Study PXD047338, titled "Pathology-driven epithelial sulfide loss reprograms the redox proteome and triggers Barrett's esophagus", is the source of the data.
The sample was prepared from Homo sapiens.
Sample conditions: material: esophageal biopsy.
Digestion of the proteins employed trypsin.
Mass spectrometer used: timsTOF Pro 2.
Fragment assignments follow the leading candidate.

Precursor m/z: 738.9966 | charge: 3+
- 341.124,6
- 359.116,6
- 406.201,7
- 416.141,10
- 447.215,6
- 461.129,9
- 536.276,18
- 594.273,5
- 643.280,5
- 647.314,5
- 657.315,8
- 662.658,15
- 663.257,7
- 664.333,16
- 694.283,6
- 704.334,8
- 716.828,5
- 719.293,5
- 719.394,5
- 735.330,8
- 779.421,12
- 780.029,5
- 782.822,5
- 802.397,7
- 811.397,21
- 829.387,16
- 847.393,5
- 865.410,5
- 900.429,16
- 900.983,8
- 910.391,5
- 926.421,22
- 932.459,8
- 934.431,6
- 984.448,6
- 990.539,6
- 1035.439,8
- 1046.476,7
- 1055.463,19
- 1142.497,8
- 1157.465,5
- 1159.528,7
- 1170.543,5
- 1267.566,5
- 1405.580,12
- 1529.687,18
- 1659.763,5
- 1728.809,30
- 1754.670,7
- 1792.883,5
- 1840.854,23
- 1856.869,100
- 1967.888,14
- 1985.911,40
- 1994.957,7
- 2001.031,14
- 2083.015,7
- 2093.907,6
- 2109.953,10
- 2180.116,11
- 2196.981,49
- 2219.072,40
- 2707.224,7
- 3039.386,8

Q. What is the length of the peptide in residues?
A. It has 19 residues.

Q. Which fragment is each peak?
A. 536.276: y4, 664.333: y5, 811.397: y6, 406.201: y6²⁺, 926.421: y7, 1055.463: y8, 643.280: y10²⁺, 716.828: y11²⁺, 1529.687: y12, 829.387: y13²⁺, 1728.809: y14, 900.429: y15²⁺, 1856.869: y16, 359.116: b3, 416.141: b4, 647.314: y5-NH3, 1267.566: y10-H2O, 1967.888: y17-NH3, 984.448: y17-NH3²⁺, 1142.497: b11-H2O, 694.283: b13-NH3²⁺

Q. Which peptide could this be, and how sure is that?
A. DDQGAAKPFTEEDFQEM[+15.9949]IK
How sure: near certain, 99%